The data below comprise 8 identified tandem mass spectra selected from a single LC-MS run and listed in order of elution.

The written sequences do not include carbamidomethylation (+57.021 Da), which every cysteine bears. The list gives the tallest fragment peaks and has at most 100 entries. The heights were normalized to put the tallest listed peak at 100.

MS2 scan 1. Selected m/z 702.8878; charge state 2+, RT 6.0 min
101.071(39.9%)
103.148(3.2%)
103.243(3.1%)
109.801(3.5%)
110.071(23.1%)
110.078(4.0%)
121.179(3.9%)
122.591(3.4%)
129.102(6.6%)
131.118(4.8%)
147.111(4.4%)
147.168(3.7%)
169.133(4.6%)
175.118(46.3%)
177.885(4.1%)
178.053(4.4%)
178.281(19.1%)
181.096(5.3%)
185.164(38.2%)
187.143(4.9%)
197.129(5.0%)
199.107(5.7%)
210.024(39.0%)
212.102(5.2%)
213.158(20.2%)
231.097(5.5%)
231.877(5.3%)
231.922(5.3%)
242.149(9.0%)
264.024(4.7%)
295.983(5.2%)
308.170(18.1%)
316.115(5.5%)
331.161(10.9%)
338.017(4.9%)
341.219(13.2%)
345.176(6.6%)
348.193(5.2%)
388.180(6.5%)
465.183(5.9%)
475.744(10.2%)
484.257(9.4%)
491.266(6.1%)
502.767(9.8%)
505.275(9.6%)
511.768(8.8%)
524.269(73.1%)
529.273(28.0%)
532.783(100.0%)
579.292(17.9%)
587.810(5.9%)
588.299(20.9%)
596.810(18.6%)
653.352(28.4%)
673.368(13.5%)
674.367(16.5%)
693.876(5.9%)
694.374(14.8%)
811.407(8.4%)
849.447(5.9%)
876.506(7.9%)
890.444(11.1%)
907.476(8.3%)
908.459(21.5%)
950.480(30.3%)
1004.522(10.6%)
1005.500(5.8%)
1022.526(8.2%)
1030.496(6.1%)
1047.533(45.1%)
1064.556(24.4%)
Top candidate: VLQPPANRPQER
Match probability: 99%
PTMs: none
Precursor mass error: -1.6 ppm
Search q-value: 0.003
Matched peaks:
| m/z | ion |
|---|---|
| 175.118 | y1 |
| 529.273 | y4 |
| 484.257 | y8++ |
| 1064.556 | y9 |
| 532.783 | y9++ |
| 596.810 | y10++ |
| 653.352 | y11++ |
| 213.158 | b2 |
| 341.219 | b3 |
| 876.506 | b8 |
| 950.480 | y8-NH3 |
| 475.744 | y8-NH3++ |
| 1047.533 | y9-NH3 |
| 524.269 | y9-NH3++ |
| 587.810 | y10-H2O++ |
| 588.299 | y10-NH3++ |
| 185.164 | a2 |
| 693.876 | precursor-H2O++ |
| 694.374 | precursor-NH3++ |
| 242.149 | int. LQ |
| 101.071 | imm Q |

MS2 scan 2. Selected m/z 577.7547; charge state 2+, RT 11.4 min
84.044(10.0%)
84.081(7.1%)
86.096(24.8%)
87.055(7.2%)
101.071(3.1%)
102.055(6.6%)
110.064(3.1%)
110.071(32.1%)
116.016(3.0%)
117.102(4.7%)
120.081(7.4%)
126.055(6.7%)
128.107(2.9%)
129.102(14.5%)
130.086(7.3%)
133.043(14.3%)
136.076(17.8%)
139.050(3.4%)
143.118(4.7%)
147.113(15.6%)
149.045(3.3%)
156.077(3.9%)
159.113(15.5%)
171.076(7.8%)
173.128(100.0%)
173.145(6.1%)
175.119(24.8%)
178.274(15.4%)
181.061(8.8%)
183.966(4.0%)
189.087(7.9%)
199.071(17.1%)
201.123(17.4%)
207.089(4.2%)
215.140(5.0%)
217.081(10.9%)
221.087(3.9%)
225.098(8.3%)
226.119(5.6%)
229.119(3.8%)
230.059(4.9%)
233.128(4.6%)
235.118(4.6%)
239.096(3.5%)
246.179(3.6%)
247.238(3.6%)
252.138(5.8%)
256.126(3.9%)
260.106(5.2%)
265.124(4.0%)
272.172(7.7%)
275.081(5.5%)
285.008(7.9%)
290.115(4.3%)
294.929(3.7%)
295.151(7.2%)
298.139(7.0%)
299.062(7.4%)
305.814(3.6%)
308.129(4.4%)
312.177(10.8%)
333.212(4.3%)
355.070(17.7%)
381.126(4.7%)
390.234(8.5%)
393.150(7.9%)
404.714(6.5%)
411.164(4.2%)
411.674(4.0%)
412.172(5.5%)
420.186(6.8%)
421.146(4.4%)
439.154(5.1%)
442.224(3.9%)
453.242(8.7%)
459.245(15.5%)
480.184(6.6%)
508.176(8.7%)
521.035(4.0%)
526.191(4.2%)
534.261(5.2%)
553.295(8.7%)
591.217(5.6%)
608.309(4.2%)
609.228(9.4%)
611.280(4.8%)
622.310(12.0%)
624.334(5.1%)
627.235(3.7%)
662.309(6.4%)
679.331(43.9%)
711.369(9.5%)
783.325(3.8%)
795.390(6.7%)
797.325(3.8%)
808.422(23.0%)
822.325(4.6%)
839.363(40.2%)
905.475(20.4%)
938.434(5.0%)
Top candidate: ESVCGYFHR
Match probability: 99%
PTMs: only the fixed ones
Precursor mass error: -2.3 ppm
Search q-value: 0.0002
Matched peaks:
| m/z | ion |
|---|---|
| 175.119 | y1 |
| 312.177 | y2 |
| 459.245 | y3 |
| 622.310 | y4 |
| 679.331 | y5 |
| 839.363 | y6 |
| 420.186 | y6++ |
| 938.434 | y7 |
| 217.081 | b2 |
| 295.151 | y2-NH3 |
| 442.224 | y3-NH3 |
| 662.309 | y5-NH3 |
| 822.325 | y6-NH3 |
| 411.674 | y6-NH3++ |
| 199.071 | b2-H2O |
| 298.139 | b3-H2O |
| 102.055 | a1 |
| 189.087 | a2 |
| 381.126 | int. CGY |
| 84.044 | imm E-H2O |
| 110.071 | imm H |
| 120.081 | imm F |
| 133.043 | imm C(cam) |
| 136.076 | imm Y |

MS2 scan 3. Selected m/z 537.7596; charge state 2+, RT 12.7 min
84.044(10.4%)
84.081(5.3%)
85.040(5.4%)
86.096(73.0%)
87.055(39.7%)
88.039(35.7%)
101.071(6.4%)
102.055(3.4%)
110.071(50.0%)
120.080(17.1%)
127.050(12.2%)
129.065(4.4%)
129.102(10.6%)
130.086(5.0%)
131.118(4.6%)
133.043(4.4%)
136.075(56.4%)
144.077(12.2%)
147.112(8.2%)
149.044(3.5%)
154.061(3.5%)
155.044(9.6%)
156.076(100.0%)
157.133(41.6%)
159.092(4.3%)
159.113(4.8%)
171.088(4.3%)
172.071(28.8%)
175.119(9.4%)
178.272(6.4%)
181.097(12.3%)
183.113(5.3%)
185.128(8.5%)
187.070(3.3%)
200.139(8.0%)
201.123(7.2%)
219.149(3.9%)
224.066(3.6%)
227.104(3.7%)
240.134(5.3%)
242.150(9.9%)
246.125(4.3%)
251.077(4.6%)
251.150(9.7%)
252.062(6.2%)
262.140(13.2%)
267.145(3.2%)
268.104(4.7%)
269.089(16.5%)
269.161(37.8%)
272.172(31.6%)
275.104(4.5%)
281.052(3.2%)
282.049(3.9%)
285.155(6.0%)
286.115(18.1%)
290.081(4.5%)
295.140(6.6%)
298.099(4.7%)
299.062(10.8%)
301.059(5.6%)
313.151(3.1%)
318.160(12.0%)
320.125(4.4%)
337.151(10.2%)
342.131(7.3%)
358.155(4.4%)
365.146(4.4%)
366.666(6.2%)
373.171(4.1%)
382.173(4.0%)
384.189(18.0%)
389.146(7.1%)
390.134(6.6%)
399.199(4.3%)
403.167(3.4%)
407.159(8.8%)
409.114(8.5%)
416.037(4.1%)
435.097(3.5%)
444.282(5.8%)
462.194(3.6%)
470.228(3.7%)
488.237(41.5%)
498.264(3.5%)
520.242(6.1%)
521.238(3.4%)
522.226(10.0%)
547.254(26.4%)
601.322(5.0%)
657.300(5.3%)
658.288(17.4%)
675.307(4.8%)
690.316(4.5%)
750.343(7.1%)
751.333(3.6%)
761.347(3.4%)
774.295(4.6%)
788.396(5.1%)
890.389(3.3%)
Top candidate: ALECLPEDK
Match probability: 85%
PTMs: only the fixed ones
Precursor mass error: -1.5 ppm
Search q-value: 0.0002
Matched peaks:
| m/z | ion |
|---|---|
| 147.112 | y1 |
| 262.140 | y2 |
| 488.237 | y4 |
| 601.322 | y5 |
| 761.347 | y6 |
| 890.389 | y7 |
| 185.128 | b2 |
| 129.102 | y1-H2O |
| 130.086 | y1-NH3 |
| 373.171 | y3-H2O |
| 470.228 | y4-H2O |
| 157.133 | a2 |
| 84.044 | imm E-H2O |
| 84.081 | imm K-NH3 |
| 86.096 | imm L/I |
| 88.039 | imm D |
| 102.055 | imm E |
| 133.043 | imm C(cam) |

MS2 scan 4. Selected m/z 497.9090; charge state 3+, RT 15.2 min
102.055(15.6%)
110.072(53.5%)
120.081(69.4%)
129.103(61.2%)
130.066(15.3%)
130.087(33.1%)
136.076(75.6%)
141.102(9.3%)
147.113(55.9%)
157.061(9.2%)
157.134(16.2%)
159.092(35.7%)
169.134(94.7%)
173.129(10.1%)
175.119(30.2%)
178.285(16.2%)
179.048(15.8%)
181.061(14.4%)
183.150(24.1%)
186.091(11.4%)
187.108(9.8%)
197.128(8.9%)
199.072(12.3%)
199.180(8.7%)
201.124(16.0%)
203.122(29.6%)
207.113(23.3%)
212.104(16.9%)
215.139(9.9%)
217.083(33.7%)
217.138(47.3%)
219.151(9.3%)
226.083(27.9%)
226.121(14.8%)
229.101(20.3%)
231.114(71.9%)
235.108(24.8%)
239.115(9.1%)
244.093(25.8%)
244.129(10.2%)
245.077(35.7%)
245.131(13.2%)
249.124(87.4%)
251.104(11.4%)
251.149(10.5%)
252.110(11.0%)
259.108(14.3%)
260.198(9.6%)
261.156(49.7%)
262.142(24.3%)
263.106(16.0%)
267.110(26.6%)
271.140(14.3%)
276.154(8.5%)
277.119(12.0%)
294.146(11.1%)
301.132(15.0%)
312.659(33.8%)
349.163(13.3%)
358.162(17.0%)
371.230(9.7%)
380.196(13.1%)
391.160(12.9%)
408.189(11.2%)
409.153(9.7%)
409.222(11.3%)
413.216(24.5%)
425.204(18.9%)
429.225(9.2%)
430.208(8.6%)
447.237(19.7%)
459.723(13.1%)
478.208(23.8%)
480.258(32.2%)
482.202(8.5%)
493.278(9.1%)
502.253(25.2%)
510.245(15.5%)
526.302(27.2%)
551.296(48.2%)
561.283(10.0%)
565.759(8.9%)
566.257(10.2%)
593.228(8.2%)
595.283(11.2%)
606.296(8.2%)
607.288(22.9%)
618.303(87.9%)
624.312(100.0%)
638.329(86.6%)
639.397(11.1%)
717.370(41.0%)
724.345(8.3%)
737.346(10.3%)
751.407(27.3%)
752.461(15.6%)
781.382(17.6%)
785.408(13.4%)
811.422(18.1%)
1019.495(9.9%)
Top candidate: LMVETHNEIYDK
Match probability: 95%
PTMs: none
Precursor mass error: -1.6 ppm
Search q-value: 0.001
Matched peaks:
| m/z | ion |
|---|---|
| 147.113 | y1 |
| 262.142 | y2 |
| 425.204 | y3 |
| 781.382 | y6 |
| 459.723 | y7++ |
| 1019.495 | y8 |
| 510.245 | y8++ |
| 624.312 | y10++ |
| 245.131 | b2 |
| 129.103 | y1-H2O |
| 130.087 | y1-NH3 |
| 244.129 | y2-H2O |
| 565.759 | y9-H2O++ |
| 566.257 | y9-NH3++ |
| 607.288 | b10-NH3++ |
| 217.138 | a2 |
| 102.055 | imm E |
| 110.072 | imm H |
| 136.076 | imm Y |

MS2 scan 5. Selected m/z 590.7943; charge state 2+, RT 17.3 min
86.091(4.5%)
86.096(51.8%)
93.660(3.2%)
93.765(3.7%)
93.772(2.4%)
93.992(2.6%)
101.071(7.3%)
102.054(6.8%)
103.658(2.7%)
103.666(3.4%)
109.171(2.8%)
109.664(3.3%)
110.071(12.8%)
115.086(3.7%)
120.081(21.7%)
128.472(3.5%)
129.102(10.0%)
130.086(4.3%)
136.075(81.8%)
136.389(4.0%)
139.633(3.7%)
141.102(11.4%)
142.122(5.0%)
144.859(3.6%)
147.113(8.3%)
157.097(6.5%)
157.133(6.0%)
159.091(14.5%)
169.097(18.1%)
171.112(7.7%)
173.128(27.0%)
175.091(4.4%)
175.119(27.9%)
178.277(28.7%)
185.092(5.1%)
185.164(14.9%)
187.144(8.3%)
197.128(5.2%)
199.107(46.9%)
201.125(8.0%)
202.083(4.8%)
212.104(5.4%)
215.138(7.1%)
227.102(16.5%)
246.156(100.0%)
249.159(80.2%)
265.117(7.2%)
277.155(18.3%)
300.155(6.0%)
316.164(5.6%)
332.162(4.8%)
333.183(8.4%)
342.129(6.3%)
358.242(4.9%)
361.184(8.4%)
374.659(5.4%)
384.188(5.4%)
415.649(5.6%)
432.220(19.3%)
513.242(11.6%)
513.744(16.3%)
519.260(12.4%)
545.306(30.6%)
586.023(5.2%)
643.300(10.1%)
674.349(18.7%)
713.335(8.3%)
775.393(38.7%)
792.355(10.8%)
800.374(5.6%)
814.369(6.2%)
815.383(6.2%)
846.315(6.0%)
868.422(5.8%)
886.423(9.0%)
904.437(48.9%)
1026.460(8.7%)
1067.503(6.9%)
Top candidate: LYETELADAR
Match probability: 99%
PTMs: none
Precursor mass error: -2.6 ppm
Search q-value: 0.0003
Matched peaks:
| m/z | ion |
|---|---|
| 175.119 | y1 |
| 246.156 | y2 |
| 361.184 | y3 |
| 432.220 | y4 |
| 545.306 | y5 |
| 674.349 | y6 |
| 775.393 | y7 |
| 904.437 | y8 |
| 1067.503 | y9 |
| 277.155 | b2 |
| 886.423 | y8-H2O |
| 249.159 | a2 |
| 300.155 | int. LAD |
| 86.096 | imm L/I |
| 102.054 | imm E |
| 136.075 | imm Y |

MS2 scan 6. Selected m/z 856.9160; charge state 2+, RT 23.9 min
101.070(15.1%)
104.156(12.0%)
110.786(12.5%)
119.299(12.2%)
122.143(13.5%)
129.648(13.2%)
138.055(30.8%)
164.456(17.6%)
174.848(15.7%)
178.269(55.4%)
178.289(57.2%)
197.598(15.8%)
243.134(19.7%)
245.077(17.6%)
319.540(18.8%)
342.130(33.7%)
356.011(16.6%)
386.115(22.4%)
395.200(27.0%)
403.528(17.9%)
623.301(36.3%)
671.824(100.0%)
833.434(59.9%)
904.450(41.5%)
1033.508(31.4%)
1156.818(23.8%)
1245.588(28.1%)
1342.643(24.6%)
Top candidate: LEQPPDEAGSAAVCLR
Match probability: 90%
PTMs: only the fixed ones
Precursor mass error: -1.5 ppm
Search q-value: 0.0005
Matched peaks:
| m/z | ion |
|---|---|
| 833.434 | y8 |
| 1033.508 | y10 |
| 1245.588 | y12 |
| 623.301 | y12++ |
| 1342.643 | y13 |
| 671.824 | y13++ |
| 243.134 | b2 |
| 245.077 | int. DE |
| 342.130 | int. PDE |
| 101.070 | imm Q |

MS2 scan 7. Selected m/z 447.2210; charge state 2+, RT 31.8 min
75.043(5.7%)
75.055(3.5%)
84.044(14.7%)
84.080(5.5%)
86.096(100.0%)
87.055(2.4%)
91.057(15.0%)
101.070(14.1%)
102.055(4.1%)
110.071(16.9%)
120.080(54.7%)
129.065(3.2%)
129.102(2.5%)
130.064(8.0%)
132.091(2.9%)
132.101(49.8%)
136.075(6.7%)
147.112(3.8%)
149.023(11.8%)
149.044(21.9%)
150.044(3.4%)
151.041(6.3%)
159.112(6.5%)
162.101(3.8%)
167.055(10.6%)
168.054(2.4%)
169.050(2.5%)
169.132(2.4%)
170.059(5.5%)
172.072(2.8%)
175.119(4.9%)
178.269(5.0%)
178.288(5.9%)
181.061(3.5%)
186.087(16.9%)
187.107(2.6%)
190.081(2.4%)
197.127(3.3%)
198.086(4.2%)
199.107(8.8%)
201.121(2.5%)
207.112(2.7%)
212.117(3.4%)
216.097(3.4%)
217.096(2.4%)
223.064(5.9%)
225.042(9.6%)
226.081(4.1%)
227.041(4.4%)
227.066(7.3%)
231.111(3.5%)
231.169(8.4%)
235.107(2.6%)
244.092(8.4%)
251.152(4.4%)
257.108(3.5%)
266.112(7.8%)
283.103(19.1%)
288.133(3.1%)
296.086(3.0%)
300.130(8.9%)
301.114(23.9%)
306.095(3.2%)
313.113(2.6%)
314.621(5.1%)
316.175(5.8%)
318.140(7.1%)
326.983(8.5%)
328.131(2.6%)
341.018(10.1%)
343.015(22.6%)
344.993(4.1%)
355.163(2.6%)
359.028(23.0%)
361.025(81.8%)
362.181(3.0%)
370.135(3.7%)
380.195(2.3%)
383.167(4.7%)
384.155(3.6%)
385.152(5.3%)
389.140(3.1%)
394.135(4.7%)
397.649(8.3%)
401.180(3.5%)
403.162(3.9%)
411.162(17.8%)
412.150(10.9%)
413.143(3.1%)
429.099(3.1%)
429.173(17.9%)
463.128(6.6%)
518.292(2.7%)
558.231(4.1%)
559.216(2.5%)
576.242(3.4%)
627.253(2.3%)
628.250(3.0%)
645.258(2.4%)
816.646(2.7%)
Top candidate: QDGQFSVL
Match probability: 99%
PTMs: none
Precursor mass error: -1.8 ppm
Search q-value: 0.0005
Matched peaks:
| m/z | ion |
|---|---|
| 132.101 | y1 |
| 231.169 | y2 |
| 244.092 | b2 |
| 301.114 | b3 |
| 429.173 | b4 |
| 576.242 | b5 |
| 226.081 | b2-H2O |
| 227.066 | b2-NH3 |
| 283.103 | b3-H2O |
| 411.162 | b4-H2O |
| 412.150 | b4-NH3 |
| 558.231 | b5-H2O |
| 559.216 | b5-NH3 |
| 645.258 | b6-H2O |
| 101.070 | a1 |
| 216.097 | a2 |
| 401.180 | a4 |
| 84.044 | imm Q-NH3 |
| 86.096 | imm L/I |
| 120.080 | imm F |

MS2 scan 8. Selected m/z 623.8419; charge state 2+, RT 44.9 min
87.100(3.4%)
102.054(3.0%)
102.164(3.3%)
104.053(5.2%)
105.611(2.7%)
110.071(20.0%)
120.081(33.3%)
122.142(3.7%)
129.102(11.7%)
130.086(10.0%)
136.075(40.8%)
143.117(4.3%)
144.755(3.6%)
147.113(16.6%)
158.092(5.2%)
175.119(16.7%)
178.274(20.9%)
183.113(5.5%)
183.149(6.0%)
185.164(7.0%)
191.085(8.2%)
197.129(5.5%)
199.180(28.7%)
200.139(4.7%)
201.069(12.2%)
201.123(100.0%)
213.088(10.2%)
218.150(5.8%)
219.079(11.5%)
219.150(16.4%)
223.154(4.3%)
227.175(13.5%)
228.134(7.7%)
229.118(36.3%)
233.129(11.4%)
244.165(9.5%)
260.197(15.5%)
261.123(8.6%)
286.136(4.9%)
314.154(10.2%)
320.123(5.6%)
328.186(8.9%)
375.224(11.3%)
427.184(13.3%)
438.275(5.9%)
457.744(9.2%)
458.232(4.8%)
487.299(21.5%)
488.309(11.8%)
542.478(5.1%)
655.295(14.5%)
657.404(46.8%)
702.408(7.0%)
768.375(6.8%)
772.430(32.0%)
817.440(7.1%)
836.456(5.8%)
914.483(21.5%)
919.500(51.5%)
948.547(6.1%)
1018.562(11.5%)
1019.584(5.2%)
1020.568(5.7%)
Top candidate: DIVFDGIAQIR
Match probability: 99%
PTMs: none
Precursor mass error: -2.0 ppm
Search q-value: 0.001
Matched peaks:
| m/z | ion |
|---|---|
| 175.119 | y1 |
| 487.299 | y4 |
| 657.404 | y6 |
| 772.430 | y7 |
| 919.500 | y8 |
| 1018.562 | y9 |
| 229.118 | b2 |
| 328.186 | b3 |
| 158.092 | y1-NH3 |
| 201.123 | a2 |
| 320.123 | int. FDG |
| 120.081 | imm F |

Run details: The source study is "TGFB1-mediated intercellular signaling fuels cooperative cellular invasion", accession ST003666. Sample: Homo sapiens. The sample: material: conditioned medium; strain: follower subpopulation. Digestion enzyme: trypsin. Acquired on Thermo Orbitrap Fusion Lumos Tribrid with HCD.